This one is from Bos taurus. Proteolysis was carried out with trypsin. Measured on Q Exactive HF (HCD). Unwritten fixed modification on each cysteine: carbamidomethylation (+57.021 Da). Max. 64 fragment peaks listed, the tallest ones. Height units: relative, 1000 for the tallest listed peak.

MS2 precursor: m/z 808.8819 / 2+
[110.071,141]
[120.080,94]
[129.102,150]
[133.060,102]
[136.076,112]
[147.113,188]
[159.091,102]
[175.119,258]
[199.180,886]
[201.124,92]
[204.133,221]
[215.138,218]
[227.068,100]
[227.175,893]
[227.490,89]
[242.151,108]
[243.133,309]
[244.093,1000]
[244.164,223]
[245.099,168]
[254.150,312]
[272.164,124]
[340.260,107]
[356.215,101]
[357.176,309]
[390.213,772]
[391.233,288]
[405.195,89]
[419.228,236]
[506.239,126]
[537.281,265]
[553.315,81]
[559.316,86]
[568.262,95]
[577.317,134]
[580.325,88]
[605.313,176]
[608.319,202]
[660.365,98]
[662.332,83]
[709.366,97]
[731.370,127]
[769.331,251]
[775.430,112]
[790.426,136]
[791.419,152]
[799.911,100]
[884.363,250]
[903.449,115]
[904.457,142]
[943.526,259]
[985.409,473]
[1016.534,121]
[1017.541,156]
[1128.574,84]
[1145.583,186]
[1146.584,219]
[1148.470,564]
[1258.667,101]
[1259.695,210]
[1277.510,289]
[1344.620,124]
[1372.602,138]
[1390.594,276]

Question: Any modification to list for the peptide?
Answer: None.

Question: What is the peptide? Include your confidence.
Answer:
1) LLLEYTDSNYEEK (0.99)

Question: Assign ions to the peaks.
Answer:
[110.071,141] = ?
[120.080,94] = ?
[129.102,150] = y1-H2O
[133.060,102] = ?
[136.076,112] = imm(Y)
[147.113,188] = y1
[159.091,102] = ?
[175.119,258] = ?
[199.180,886] = a2
[201.124,92] = ?
[204.133,221] = ?
[215.138,218] = ?
[227.068,100] = ?
[227.175,893] = b2
[227.490,89] = ?
[242.151,108] = ?
[243.133,309] = ?
[244.093,1000] = ?
[244.164,223] = ?
[245.099,168] = ?
[254.150,312] = ?
[272.164,124] = ?
[340.260,107] = b3
[356.215,101] = int. LLE
[357.176,309] = ?
[390.213,772] = ?
[391.233,288] = ?
[405.195,89] = y3
[419.228,236] = ?
[506.239,126] = ?
[537.281,265] = ?
[553.315,81] = ?
[559.316,86] = ?
[568.262,95] = y4
[577.317,134] = ?
[580.325,88] = ?
[605.313,176] = ?
[608.319,202] = ?
[660.365,98] = ?
[662.332,83] = ?
[709.366,97] = ?
[731.370,127] = ?
[769.331,251] = y6
[775.430,112] = ?
[790.426,136] = ?
[791.419,152] = ?
[799.911,100] = ?
[884.363,250] = y7
[903.449,115] = ?
[904.457,142] = ?
[943.526,259] = ?
[985.409,473] = y8
[1016.534,121] = ?
[1017.541,156] = ?
[1128.574,84] = ?
[1145.583,186] = ?
[1146.584,219] = ?
[1148.470,564] = y9
[1258.667,101] = ?
[1259.695,210] = ?
[1277.510,289] = y10
[1344.620,124] = ?
[1372.602,138] = y11-H2O
[1390.594,276] = y11
Probably co-isolated: DQIIELDQTGNQLK/2 at m/z 807.92, with 244.093 [b2] | 357.176 [b3] | 559.316 [y5] | 660.365 [y6] | 903.449 [y8] | 1016.534 [y9] | 1145.583 [y10] | 1258.667 [y11]